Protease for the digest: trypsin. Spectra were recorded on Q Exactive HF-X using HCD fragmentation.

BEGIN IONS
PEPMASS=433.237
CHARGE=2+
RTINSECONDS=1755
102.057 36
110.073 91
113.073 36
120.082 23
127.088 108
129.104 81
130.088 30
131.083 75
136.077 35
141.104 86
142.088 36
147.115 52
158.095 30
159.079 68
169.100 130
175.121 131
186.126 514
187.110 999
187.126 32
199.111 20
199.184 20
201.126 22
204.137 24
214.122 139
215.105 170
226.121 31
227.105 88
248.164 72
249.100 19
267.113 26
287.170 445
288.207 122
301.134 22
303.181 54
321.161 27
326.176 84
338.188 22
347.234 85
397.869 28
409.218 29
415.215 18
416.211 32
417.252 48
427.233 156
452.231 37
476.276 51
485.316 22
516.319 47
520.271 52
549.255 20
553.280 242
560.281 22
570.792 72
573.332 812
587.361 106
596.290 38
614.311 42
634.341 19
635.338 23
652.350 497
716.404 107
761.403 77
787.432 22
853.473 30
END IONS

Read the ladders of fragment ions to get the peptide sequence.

A neutral mass of 864.459 Da follows from the precursor at m/z 433.237 with charge 2+.

y ladder as read from the C-terminus, with water plus a proton (19.018) as the base:
y1 175.121: +156.103 = R
y2 338.188: +163.067 = Y
y3 452.231: +114.043 = N
y4 553.280: +101.049 = T
y5 652.350: +99.070 = V
Subtract the last y ion from the whole peptide (MH+): 213.12 = a gap (could be G + R, or N + V, in either order)

From these steps alone: {213.12}VTNYR.

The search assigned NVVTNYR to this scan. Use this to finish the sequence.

213.12: NV, 213.111 by calculation
Its calculated mass is 864.445 Da, and the precursor gives 864.459.

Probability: 0.99
Labelled peaks: 136.077 imm(Y), 158.095 y1-NH3+, 175.121 y1+, 186.126 a2+, 214.122 b2+, 321.161 y2-NH3+, 338.188 y2+, 452.231 y3+, 553.280 y4+, 634.341 y5-H2O+, 652.350 y5+